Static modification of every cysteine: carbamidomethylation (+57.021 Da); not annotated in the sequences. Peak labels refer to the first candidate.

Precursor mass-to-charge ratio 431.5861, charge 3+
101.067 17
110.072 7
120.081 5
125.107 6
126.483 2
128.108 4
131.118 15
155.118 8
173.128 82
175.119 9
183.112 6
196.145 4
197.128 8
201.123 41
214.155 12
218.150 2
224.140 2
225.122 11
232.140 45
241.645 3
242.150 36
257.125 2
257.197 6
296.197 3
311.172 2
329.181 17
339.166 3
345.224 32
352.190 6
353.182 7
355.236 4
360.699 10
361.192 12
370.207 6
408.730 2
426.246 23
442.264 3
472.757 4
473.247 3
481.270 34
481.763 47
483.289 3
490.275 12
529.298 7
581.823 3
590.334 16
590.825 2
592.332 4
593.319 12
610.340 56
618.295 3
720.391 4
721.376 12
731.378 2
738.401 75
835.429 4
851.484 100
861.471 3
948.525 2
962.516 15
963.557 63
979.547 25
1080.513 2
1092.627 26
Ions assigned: immonium H (110.072), a2 (173.128), y1 (175.119), b2-H2O (183.112), b2 (201.123), internal LQ-CO (214.155), y2 (232.140), y4²⁺ (241.645), internal LQ (242.150), internal QQ (257.125), b3-H2O (296.197), internal SLQ-H2O (311.172), internal SLQ (329.181), y3 (345.224), internal LQL (355.236), y6-NH3²⁺ (361.192), internal QLQ (370.207), y7²⁺ (426.246), b4 (442.264), y8-NH3²⁺ (481.763), internal LQLQ (483.289), y8²⁺ (490.275), y10-NH3²⁺ (581.823), y10²⁺ (590.334), y5-NH3 (593.319), y5 (610.340), y6-NH3 (721.376), y6 (738.401), y7 (851.484), b8 (948.525), y8-NH3 (962.516), y8 (979.547), y9 (1092.627)
Interpretation: LSLQLQQHIGR (prob. 99%)
Modifications: none | Molecular formula: C56H97N19O16 | Precursor mass error: +0.3 ppm | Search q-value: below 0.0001 | Organism: Sordaria macrospora | Measured neutral mass: 1291.736 Da

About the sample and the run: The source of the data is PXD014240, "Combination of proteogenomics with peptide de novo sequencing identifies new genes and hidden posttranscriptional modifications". The sample material stems from Sordaria macrospora. Sample conditions: strain: R19027 (wild type); genotype: wild type; genome: PRJNA391581; material: mycelium; time: 7 days; medium: BMM liquid medium; method: trypsin digestion, pH 8. The protease here was trypsin.